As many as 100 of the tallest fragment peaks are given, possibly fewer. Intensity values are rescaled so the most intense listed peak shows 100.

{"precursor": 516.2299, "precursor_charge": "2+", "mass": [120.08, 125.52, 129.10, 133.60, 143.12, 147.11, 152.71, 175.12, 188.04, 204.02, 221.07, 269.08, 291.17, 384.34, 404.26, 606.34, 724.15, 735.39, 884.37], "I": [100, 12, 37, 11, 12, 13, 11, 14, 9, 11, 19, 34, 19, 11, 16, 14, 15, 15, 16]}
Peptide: FC[+45.9877]ETTIGSK
P(correct): 99%
Chemical formula: C43H70N10O15S2 | Intensity explained: 68% | Cleavages seen: 6 of 8 | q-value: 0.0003
Annotated peaks: [(147.11, "y1"), (291.17, "y3"), (404.26, "y4"), (606.34, "y6"), (735.39, "y7"), (884.37, "y8"), (129.10, "y1-H2O"), (269.08, "a2"), (120.08, "F immonium")]

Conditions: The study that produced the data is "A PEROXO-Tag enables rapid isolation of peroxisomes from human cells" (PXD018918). The specimen is from Homo sapiens. Sample conditions: strain: HEK293T; material: whole-cell lysate; extract: none (whole-cell digest); pool: Control-PEROXO and HA-PEROXO cells combined, high pH fractionated. The sample was digested using trypsin. Instrument for these spectra: Q Exactive HF-X.